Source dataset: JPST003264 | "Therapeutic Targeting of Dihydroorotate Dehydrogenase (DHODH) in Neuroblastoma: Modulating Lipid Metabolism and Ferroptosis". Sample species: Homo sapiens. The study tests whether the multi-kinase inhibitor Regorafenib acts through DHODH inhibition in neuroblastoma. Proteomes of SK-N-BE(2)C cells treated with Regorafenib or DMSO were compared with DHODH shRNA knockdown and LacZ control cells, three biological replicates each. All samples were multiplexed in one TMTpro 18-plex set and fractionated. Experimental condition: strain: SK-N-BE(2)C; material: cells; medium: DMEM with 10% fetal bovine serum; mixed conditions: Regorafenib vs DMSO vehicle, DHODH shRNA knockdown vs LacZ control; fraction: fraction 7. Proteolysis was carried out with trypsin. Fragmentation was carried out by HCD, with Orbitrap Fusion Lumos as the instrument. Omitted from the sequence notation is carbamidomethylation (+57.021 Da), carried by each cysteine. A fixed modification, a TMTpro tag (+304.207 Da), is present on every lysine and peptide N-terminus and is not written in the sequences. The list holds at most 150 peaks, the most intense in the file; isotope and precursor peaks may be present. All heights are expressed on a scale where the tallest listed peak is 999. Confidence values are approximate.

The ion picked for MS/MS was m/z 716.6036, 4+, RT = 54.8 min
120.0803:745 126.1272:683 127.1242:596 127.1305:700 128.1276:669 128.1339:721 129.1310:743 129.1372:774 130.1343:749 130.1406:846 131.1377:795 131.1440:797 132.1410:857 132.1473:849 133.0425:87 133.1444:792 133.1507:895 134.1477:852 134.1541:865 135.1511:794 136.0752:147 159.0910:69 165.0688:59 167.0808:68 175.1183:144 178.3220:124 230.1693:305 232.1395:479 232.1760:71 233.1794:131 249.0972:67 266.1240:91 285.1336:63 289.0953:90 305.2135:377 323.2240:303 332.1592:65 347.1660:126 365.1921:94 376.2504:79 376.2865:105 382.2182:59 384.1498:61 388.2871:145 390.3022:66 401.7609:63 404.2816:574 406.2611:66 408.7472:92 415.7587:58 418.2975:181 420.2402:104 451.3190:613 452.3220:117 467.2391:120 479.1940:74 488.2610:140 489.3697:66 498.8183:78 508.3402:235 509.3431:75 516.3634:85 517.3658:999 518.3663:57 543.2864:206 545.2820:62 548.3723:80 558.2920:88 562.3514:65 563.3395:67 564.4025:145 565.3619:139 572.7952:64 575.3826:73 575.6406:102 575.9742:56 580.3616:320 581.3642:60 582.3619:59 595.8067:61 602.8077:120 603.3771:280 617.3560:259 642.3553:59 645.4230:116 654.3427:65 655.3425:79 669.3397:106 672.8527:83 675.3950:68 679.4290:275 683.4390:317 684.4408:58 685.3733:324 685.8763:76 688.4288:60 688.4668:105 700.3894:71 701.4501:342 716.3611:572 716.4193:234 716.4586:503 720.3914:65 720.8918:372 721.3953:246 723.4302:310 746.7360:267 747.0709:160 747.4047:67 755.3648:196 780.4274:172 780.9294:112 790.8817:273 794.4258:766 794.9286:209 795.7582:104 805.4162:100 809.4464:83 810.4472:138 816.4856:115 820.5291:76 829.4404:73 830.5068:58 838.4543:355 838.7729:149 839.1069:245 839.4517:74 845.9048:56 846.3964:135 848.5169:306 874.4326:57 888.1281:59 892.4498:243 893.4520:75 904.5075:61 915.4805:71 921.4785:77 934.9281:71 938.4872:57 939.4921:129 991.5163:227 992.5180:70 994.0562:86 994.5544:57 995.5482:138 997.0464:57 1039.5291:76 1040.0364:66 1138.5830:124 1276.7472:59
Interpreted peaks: 451.3190 y1 +K; 508.3402 y2 +G; 565.3619 y3 +G; 723.4302 y5 +GT; 838.4543 y6 +N[Deamidated]; 488.2610 y7^2 +H; 545.2820 y8^2 +N; 595.8067 y9^2 +T; 669.3397 y10^2 +F; 755.3648 y12^2 +GD; 790.8817 y13^2 +A; 934.9281 y15^2 +CQ; 404.2816 b1 +V; 517.3658 b2 +I; 701.4501 b4 +PS; 848.5169 b5 +F; 995.5482 b6 +M[Oxidation]; 845.9048 y14-H2O^2; 846.3964 y14-NH3^2; 683.4390 b4-H2O; 830.5068 b5-H2O; 376.2865 a1; 489.3697 a2; 332.1592 internal PSF; 479.1940 internal PSFM[Oxidation]; 120.0803 imm. F; 133.0425 imm. C(cam); 305.2135 cleaved tag; 126.1272 reporter; 127.1242 reporter; 127.1305 reporter; 128.1276 reporter; 128.1339 reporter; 129.1310 reporter; 129.1372 reporter; 130.1343 reporter; 130.1406 reporter; 131.1377 reporter; 131.1440 reporter; 132.1410 reporter; 132.1473 reporter; 133.1444 reporter; 133.1507 reporter; 134.1477 reporter; 134.1541 reporter; 135.1511 reporter; 452.3220 y1 iso1; 509.3431 y2 iso1; 518.3663 b2 iso1; 684.4408 b4-H2O iso1; 839.4517 y6 iso1
Likeliest peptide: VIPSFM[Oxidation]CQAGDFTNHN[Deamidated]GTGGK
ID confidence: very strong
Could also be: none in contention
Modifications: oxidation on M6 and deamidation on N16; Precursor error: -2.5 ppm; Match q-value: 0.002; Organism: Homo sapiens